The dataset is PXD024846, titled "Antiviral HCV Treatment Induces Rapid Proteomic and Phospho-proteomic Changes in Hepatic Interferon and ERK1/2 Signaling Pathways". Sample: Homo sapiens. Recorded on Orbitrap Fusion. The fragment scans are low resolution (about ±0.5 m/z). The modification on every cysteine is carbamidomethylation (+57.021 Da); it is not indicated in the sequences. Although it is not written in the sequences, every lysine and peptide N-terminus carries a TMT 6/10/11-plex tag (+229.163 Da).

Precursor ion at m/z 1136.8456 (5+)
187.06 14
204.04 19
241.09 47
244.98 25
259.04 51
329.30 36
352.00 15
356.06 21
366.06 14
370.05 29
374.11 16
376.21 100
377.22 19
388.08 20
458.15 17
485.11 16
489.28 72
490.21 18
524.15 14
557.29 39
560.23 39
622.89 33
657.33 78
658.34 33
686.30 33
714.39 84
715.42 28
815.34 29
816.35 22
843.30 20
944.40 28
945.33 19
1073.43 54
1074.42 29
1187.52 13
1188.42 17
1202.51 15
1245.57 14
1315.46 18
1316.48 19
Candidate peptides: unidentified
Neutral mass: 5679.192 Da